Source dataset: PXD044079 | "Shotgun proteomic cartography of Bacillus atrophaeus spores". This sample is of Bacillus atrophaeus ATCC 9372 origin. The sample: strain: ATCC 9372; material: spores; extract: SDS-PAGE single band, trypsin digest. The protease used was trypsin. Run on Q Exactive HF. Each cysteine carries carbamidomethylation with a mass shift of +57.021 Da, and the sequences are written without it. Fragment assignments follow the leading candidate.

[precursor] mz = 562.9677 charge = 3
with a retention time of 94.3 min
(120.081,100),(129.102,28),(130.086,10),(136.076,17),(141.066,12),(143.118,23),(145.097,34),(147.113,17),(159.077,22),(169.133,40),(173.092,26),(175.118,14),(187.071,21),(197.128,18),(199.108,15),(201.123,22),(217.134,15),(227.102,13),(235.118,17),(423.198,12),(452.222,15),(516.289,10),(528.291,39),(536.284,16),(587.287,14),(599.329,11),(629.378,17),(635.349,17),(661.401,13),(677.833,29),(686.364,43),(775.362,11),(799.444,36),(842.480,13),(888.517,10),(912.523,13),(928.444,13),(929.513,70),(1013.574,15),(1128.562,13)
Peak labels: 120.08 immonium F; 686.36 y6; 528.29 y4; 799.44 y7; 145.10 a2; 129.10 y1-H2O; 173.09 b2; 147.11 y1; 1013.57 y9; 912.52 y8; 775.36 b7; 599.33 y5; 130.09 y1-NH3
Top candidate: TAEQPFTILSAPHFK, probability 0.99
PTMs: none; Chemical formula: C79H119N19O22; Calculated monoisotopic mass: 1685.8777 Da; Mass error: +2.1 ppm; Share of listed intensity explained: 43%; Backbone bonds with an ion: 8 of 14; Organism: Bacillus atrophaeus; Precursor neutral mass: 1685.881 Da; Order not fixed by the main ion series: T1-A2, E3-F6, P12-F14